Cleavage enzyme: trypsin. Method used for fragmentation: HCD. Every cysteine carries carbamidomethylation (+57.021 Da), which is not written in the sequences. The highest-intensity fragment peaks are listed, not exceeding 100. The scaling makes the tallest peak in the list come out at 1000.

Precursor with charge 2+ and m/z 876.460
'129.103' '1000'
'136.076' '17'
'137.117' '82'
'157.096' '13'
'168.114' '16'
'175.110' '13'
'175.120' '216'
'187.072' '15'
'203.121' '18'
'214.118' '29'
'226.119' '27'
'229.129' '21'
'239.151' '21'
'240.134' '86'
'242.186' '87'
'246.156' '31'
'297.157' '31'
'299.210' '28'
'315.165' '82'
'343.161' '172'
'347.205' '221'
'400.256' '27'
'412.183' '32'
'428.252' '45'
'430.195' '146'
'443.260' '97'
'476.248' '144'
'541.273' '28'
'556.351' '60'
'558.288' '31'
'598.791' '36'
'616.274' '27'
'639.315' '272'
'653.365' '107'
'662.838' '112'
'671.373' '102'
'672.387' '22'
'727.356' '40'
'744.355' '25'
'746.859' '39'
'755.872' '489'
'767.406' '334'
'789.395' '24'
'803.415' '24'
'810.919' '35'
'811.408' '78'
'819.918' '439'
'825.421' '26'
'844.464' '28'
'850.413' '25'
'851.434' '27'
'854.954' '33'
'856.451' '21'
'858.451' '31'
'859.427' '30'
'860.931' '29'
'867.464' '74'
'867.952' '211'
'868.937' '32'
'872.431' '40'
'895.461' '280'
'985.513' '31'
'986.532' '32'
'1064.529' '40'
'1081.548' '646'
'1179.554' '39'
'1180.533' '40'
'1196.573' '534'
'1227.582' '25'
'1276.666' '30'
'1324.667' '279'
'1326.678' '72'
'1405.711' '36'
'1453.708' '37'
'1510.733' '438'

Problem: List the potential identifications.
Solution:
1) IKGEKDWQKYETAR | 99%

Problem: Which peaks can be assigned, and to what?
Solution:
* 1081.548 = y8
* 1196.573 = y9
* 755.872 = y12^2+
* 819.918 = y13^2+
* 1510.733 = y12
* 767.406 = y6
* 895.461 = y7
* 1324.667 = y10
* 639.315 = y5
* 347.205 = y3
* 175.120 = y1
* 867.952 = parent-NH3^2+
* 430.195 = internal GEKD
* 476.248 = y4
* 662.838 = y10^2+
* 653.365 = b6-H2O
* 671.373 = b6
* 443.260 = internal KGEK
* 242.186 = b2
* 315.165 = internal KGE
* 811.408 = y13-NH3^2+
* 867.464 = parent-H2O^2+
* 556.351 = b5
* 428.252 = b4
* 1064.529 = y8-NH3
* 727.356 = y11^2+
* 1179.554 = y9-NH3
* 746.859 = y12-H2O^2+
* 1453.708 = y11
* 1405.711 = b11
* 598.791 = y9^2+
* 810.919 = y13-H2O^2+
* 985.513 = b8
* 297.157 = internal KGE-H2O
* 246.156 = y2
* 1276.666 = b10
* 541.273 = y8^2+
* 299.210 = b3
* 400.256 = a4
* 789.395 = b13^2+
* 229.129 = y2-NH3
* 136.076 = imm Y
* 187.072 = internal GE